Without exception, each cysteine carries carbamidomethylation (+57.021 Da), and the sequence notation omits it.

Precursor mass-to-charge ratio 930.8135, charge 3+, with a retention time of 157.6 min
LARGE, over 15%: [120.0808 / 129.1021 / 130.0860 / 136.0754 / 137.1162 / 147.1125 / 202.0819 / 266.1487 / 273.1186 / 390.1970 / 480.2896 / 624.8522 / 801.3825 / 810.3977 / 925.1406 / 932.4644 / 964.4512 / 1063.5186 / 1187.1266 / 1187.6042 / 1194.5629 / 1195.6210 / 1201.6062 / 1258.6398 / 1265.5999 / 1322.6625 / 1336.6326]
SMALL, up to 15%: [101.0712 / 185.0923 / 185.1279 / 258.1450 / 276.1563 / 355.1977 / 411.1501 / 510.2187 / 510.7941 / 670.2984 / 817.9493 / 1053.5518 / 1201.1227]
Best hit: SNAQGIDLNRNFPDLDRIVYVNEK (high, 90%)
Intensity explained: 42% | Bond coverage: 8 of 23 | Measured neutral mass: 2789.419 Da | Residues whose order the peaks leave open: S1-N2, G5-D14, L15-D16, R17-V21
Peak assignments:
Imm-Q 101.0712
Imm-F 120.0808
y1-H2O+ 129.1021
y1-NH3+ 130.0860
Imm-Y 136.0754
y1+ 147.1125
b2+ 202.0819
y2-H2O+ 258.1450
b3+ 273.1186
y2+ 276.1563
y3+ 390.1970
y8++ 510.7941
y10++ 624.8522
precursor-NH3+++ 925.1406
y20-NH3++ 1187.1266
y20++ 1195.6210
b21++ 1201.1227
b23++ 1322.6625

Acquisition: The sample under study is from Homo sapiens. Sample details: material: prostate tissue (FFPE radical prostatectomy); extract: whole cell protein extract, SAX fractionated; method: Super-SILAC spike-in reference, Q Exactive. Protein cleavage by trypsin. Fragmented by HCD.